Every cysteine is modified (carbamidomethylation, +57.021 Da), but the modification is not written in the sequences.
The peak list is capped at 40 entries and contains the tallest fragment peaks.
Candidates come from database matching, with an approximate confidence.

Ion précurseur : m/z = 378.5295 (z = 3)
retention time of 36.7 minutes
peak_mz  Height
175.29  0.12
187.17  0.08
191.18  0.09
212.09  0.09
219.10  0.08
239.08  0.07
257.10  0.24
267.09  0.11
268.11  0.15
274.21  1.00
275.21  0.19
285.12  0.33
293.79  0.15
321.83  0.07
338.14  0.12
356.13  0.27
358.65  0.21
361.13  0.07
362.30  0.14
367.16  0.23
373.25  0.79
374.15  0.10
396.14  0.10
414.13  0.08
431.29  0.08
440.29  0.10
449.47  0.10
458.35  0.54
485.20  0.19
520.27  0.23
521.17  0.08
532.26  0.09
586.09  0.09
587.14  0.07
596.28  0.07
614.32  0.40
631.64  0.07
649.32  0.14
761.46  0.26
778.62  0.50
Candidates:
  AFHEEFVVR 0.99
Mods: none; Explained intensity: 65%; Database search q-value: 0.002; Termini: one end was not made by the enzyme
Ions assigned: 175.29 y1 | 187.17 y3^2+ | 191.18 a2 | 219.10 b2 | 257.10 y2-17 | 274.21 y2 | 338.14 b3-18 | 356.13 b3 | 373.25 y3 | 374.15 y3 M+1 | 458.35 y7^2+ | 485.20 b4 | 520.27 y4 | 521.17 y4 M+1 | 532.26 y8^2+ | 596.28 b5-18 | 614.32 b5 | 649.32 y5 | 778.62 y6

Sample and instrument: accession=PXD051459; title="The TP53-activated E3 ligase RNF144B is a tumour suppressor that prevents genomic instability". The sample was taken from Mus musculus. The peptides come from proteins digested with trypsin. The peptide ions were fragmented by HCD; the mass spectrometer was Orbitrap Eclipse. The fragment scans are low resolution (about ±0.5 m/z).